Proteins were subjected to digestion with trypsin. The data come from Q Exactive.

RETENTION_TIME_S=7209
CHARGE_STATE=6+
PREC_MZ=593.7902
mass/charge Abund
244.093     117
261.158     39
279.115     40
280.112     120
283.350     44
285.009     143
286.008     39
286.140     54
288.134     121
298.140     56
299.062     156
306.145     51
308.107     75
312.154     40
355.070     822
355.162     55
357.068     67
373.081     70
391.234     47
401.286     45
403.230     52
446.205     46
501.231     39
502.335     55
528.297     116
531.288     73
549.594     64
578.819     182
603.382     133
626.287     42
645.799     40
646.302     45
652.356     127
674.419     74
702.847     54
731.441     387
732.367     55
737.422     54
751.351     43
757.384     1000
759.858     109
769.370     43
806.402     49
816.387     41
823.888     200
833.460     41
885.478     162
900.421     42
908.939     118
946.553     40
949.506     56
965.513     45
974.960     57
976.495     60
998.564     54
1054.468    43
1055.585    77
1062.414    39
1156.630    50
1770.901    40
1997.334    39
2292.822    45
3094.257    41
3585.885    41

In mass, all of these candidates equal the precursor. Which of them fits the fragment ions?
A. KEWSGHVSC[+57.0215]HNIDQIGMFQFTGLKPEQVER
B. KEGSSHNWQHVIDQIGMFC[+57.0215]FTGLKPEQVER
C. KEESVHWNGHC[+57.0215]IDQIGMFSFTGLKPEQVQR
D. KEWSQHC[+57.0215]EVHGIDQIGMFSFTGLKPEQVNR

The answer is B. b and y ions with a match: 10 for A, 18 for B, 0 for C and 1 for D.

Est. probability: 99%
Peak annotations: y3 at 403.23 | y4 at 531.29 | y6 at 757.38 | y7 at 885.48 | y8 at 998.56 | y9 at 1055.59 | y9^2 at 528.30 | y10 at 1156.63 | y10^2 at 578.82 | y11^2 at 652.36 | y12^2 at 732.37 | b6 at 626.29 | b9 at 1054.47 | b11^2 at 645.80 | b13^2 at 759.86 | b14^2 at 823.89 | b14^3 at 549.59 | b16^2 at 908.94 | b3-17 at 298.14 | b13-17^2 at 751.35 | b16-17^2 at 900.42 | internal DQ at 244.09 | internal MF at 279.12 | internal FC[+57.0215]-28 at 280.11 | internal FTG-18 at 288.13 | internal FTG at 306.15 | internal FC[+57.0215] at 308.11 | internal PEQ at 355.16 | b11^2 13C at 646.30